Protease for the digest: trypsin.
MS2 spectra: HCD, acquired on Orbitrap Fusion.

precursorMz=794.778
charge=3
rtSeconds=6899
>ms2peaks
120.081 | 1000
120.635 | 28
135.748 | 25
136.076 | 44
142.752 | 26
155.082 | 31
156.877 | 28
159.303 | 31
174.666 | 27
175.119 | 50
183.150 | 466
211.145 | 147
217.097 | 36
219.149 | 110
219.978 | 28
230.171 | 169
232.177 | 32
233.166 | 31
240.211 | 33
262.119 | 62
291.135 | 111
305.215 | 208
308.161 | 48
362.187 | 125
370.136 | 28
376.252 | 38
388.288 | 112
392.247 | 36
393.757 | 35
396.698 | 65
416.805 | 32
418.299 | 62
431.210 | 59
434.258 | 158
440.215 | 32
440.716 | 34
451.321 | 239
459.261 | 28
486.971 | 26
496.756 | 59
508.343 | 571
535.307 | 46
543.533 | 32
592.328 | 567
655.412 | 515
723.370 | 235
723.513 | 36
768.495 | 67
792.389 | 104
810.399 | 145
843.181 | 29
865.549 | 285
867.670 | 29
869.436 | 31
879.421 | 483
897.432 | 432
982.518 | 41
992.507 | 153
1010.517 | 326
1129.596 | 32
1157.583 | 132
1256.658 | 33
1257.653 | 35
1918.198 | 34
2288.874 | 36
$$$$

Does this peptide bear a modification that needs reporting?
Yes, specifically a TMTpro tag on the N-terminus and a TMTpro tag on K16.

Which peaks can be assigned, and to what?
{"y1 +K[TMTpro]": 451.321, "y2 +G": 508.343, "y3 +F": 655.412, "y4 +I": 768.495, "y5 +P": 865.549, "b1 +[TMTpro]-E": 434.258, "b2 +T": 535.307, "b3 +G": 592.328, "b4 +M": 723.370, "b5 +S": 810.399, "b6 +S": 897.432, "b7 +L": 1010.517, "b8 +F": 1157.583, "b9 +V": 1256.658, "b5-H2O": 792.389, "b6-H2O": 879.421, "b7-H2O": 992.507, "a6": 869.436, "a7": 982.518, "a8": 1129.596, "internal-PI-CO": 183.150, "internal-PI": 211.145, "internal-FN": 262.119, "imm(F)": 120.081, "whole tag": 305.215, "b9 iso1": 1257.653}

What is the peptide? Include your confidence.
[TMTpro]-ETGMSSLFVFNPIFGK[TMTpro] (prob. 0.99)

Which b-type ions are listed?
b1, b2, b3, b4, b5, b6, b7, b8 and b9.

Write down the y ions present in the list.
y1, y2, y3, y4 and y5.